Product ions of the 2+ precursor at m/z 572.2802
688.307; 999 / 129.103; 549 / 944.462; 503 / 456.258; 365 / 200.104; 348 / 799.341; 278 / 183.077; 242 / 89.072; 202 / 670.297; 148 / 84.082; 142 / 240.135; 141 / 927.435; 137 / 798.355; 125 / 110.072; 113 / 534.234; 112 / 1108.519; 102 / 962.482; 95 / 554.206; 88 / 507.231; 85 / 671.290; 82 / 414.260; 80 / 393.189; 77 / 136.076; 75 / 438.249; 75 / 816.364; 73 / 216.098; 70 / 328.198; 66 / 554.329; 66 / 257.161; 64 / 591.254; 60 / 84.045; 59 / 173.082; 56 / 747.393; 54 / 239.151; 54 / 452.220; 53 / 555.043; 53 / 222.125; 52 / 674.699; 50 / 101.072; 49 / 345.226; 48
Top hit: AQKQPGHTNY
Conf.: 0.99
Runners-up: none
Modifications: none; Theoretical neutral mass: 1142.5469 Da; Share of listed intensity explained: 72%; Source protein: Retinoic acid-induced protein 1 (RAI1, Q7Z5J4); Protein positions: 1522-1531; Organism: Homo sapiens; Stretches of unproven order: A1-Q2, T8-N9
Peak assignments:
- 534.234: y4
- 591.254: y5
- 688.307: y6
- 816.364: y7
- 944.462: y8
- 200.104: b2
- 328.198: b3
- 456.258: b4
- 747.393: b7
- 962.482: b9
- 670.297: y6-18
- 798.355: y7-18
- 799.341: y7-17
- 927.435: y8-17
- 183.077: b2-17
- 438.249: b4-18
- 216.098: internal TN
- 257.161: internal QK
- 393.189: internal PGHT
- 507.231: internal PGHTN
- 84.045: Q-17 immonium
- 84.082: K-17 immonium
- 101.072: Q immonium
- 110.072: H immonium
- 136.076: Y immonium

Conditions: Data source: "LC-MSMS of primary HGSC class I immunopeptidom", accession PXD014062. Source species: Homo sapiens. Conditions of this sample: material: ovarian tumor tissue; clinical group: high-grade serous ovarian carcinoma; extract: MHC class I immunoprecipitated peptides (W6/32). The peptides under study were measured in the absence of a protease digestion step. Measured on Q Exactive HF.